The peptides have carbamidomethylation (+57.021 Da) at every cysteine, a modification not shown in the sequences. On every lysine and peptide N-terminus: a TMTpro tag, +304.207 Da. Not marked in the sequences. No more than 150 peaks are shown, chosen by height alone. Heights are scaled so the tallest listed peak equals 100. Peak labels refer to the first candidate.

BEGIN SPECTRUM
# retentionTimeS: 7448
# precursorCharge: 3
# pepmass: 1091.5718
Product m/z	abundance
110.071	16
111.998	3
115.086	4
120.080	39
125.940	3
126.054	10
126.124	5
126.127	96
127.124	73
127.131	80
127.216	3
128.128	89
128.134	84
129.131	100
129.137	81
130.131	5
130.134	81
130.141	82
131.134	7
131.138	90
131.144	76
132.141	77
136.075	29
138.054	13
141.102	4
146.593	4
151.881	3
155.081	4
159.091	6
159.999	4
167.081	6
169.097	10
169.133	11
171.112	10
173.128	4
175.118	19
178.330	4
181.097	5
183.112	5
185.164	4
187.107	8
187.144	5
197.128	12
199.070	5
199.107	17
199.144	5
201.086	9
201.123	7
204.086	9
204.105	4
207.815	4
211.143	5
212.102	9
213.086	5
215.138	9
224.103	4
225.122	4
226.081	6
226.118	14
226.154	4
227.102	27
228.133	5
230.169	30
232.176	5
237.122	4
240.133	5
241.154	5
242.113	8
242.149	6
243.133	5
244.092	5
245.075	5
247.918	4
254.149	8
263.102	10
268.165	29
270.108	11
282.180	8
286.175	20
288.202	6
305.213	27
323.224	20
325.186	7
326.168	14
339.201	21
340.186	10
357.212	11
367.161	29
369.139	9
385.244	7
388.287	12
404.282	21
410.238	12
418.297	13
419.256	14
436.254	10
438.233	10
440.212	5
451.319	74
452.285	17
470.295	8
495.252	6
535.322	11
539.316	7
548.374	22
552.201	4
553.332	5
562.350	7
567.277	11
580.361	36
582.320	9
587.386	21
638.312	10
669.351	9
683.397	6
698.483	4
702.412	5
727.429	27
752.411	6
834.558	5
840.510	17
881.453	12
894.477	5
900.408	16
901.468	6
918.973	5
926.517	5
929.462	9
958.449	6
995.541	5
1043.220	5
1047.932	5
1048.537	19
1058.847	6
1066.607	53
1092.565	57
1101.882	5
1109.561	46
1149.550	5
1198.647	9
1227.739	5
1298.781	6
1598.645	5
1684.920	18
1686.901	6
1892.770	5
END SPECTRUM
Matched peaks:
* 126.124 = reporter ion
* 126.127 = reporter ion
* 127.124 = reporter ion
* 127.131 = reporter ion
* 128.128 = reporter ion
* 128.134 = reporter ion
* 129.131 = reporter ion
* 129.137 = reporter ion
* 130.131 = reporter ion
* 130.134 = reporter ion
* 130.141 = reporter ion
* 131.134 = reporter ion
* 131.138 = reporter ion
* 131.144 = reporter ion
* 132.141 = reporter ion
* 175.118 = y1
* 288.202 = y2
* 305.213 = tag ion
* 404.282 = b1
* 587.386 = y5
* 702.412 = y6
* 752.411 = b5
* 881.453 = b6
* 1109.561 = b8
Best candidate: VSSSSELDLPPGDPCEAGLLQ[+0.9840]LDVSLLR, 0.45 or VSSSSELDLPPGDPCEAGLLQLDVSLLR as its M+1 isotope, 0.40
From protein: Unconventional myosin-XVIIIa (Myo18a, Q9JMH9)

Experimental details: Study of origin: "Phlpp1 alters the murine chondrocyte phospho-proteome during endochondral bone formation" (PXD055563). The sample is from Mus musculus. Sample details: material: chondrocytes; extract: total protein (unenriched); fraction: 11. Digestion enzyme: trypsin. MS/MS acquired on Orbitrap Fusion Lumos.